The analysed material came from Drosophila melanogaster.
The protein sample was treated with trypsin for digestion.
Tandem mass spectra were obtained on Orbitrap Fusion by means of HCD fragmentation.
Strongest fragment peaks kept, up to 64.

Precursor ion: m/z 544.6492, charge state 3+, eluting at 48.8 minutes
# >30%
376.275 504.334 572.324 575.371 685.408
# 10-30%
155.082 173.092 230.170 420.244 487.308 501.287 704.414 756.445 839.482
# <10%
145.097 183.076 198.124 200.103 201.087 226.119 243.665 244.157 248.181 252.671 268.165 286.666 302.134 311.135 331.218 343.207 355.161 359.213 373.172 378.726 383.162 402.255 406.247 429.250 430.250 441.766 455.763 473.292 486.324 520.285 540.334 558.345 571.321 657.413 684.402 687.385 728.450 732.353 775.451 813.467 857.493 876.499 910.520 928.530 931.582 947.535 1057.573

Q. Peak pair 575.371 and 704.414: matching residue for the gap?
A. The residue matching the gap of 129.043 is glutamate (E), residue mass 129.043.

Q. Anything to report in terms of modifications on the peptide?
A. Yes, it is modified: a TMT 6/10/11-plex tag on the N-terminus and a TMT 6/10/11-plex tag on K12.

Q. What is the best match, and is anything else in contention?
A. {"(tmt)-EAAALATAEAQK(tmt)": "99%"}

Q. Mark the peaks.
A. 145.097 (int(AT-CO)); 155.082 (int(AT-H2O)); 173.092 (int(AT)); 183.076 (int(AE-H2O)); 200.103 (int(AQ)); 201.087 (int(AE)); 230.170 (cleaved tag); 244.157 (y2-NH3^2); 252.671 (y2^2); 302.134 (int(TAE)); 331.218 (a1); 359.213 (b1); 373.172 (int(ATAE)); 376.275 (y1); 402.255 (a2); 430.250 (b2); 473.292 (a3); 486.324 (y2-H2O); 487.308 (y2-NH3); 501.287 (b3); 504.334 (y2); 558.345 (y3-NH3); 572.324 (b4); 575.371 (y3); 657.413 (a5); 685.408 (b5); 687.385 (y4-NH3); 704.414 (y4); 728.450 (a6); 756.445 (b6); 775.451 (y5); 839.482 (b7-H2O); 857.493 (b7); 876.499 (y6); 910.520 (b8-H2O); 928.530 (b8); 947.535 (y7); 1057.573 (b9)

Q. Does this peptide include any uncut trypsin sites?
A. Missed sites: 0.